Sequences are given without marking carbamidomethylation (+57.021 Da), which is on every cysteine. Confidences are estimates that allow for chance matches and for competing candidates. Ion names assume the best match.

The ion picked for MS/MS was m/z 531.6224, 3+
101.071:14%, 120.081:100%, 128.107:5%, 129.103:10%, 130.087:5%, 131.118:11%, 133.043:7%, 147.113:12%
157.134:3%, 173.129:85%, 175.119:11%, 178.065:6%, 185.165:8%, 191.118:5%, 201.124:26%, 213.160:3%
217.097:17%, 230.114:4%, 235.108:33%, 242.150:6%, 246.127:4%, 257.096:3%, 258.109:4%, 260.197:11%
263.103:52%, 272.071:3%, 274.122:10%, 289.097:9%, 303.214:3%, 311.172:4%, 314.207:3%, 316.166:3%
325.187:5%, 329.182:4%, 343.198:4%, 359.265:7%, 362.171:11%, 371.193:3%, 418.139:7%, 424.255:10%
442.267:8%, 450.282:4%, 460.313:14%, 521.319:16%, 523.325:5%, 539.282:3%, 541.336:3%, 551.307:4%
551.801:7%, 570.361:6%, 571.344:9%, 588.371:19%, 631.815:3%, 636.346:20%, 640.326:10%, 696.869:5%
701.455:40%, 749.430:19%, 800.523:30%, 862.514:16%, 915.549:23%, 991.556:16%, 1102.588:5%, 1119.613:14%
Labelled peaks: 175.119 -> y1 +R, 303.214 -> y2 +K, 450.282 -> y3 +F, 521.319 -> y4 +A, 636.346 -> y5 +D, 749.430 -> y6 +L, 862.514 -> y7 +L, 991.556 -> y8 +E, 1119.613 -> y9 +Q, 640.326 -> y10++ +C, 696.869 -> y11++ +L, 201.124 -> b2 +TV, 314.207 -> b3 +L, 1102.588 -> y9-NH3, 551.307 -> y9-H2O++, 551.801 -> y9-NH3++, 631.815 -> y10-NH3++, 173.129 -> a2, 185.165 -> int(VL-CO), 213.160 -> int(VL), 230.114 -> int(QE-CO), 246.127 -> int(LC-CO), 258.109 -> int(QE), 274.122 -> int(LC), 289.097 -> int(CQ), 371.193 -> int(QEL), 418.139 -> int(CQE), 101.071 -> imm(Q), 120.081 -> imm(F), 133.043 -> imm(C(cam))
ID: TVLCQELLDAFKR, 0.99
Molecular formula: C70H117N19O21S
Intensity explained: 53%
Order taken from the database: T1-V2

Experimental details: The sample was obtained from Actinia fragacea. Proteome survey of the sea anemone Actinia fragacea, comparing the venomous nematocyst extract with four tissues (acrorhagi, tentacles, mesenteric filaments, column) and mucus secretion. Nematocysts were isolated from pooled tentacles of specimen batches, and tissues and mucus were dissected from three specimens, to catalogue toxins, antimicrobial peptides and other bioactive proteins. Sample conditions: extract: SDT buffer protein extract, trypsin digest. Peptides were produced with trypsin as the protease. Tandem mass spectra were obtained on Q Exactive HF by means of HCD fragmentation.